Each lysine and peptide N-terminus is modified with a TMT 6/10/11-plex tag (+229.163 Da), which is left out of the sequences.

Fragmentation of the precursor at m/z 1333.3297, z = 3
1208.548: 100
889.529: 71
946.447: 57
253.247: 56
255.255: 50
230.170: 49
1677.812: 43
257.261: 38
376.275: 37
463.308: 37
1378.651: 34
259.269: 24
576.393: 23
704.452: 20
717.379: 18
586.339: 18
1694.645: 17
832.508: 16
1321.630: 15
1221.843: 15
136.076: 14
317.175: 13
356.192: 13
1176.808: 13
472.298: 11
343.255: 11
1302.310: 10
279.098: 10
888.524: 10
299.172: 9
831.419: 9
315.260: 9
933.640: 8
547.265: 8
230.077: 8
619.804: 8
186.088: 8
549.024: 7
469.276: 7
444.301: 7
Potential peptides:
1. LENMNDFDLGLNALDYEVWLGDDNIGGAQLSK (prob. 0.90)
Modified residues: only the fixed ones
Monoisotopic mass: 3996.9821 Da
Cleavages seen: 15 of 31
From protein: Water stress and hypersensitive response domain-containing protein (KIW84_020624, A0A9D4Y7M1)
Protein positions: 208-239
Precursor neutral mass: 3996.967 Da
Fragment matches:
1208.548: 100 [b8]
889.529: 71 [y7]
946.447: 57 [b6]
253.247: 56 [unassigned]
255.255: 50 [unassigned]
230.170: 49 [whole tag]
1677.812: 43 [unassigned]
257.261: 38 [unassigned]
376.275: 37 [y1]
463.308: 37 [y2]
1378.651: 34 [b10]
259.269: 24 [unassigned]
576.393: 23 [y3]
704.452: 20 [y4]
717.379: 18 [b4]
586.339: 18 [b3]
1694.645: 17 [unassigned]
832.508: 16 [y6]
1321.630: 15 [b9]
1221.843: 15 [unassigned]
136.076: 14 [imm. Y]
317.175: 13 [unassigned]
356.192: 13 [GLNA internal]
1176.808: 13 [unassigned]
472.298: 11 [b2]
343.255: 11 [b1]
1302.310: 10 [unassigned]
279.098: 10 [DY internal]
888.524: 10 [unassigned]
299.172: 9 [LNA internal]
831.419: 9 [b5]
315.260: 9 [a1]
933.640: 8 [unassigned]
547.265: 8 [unassigned]
230.077: 8 [ND internal]
619.804: 8 [unassigned]
186.088: 8 [NA internal]
549.024: 7 [unassigned]
469.276: 7 [unassigned]
444.301: 7 [a2]

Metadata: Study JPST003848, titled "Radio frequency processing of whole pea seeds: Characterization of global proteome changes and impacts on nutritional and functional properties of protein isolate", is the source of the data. In terms of species, the sample is from Lathyrus oleraceus subsp. oleraceus. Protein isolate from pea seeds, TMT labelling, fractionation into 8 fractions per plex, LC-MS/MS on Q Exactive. Sample details: material: seed protein isolate. The proteins had been digested by trypsin. Spectra from Q Exactive.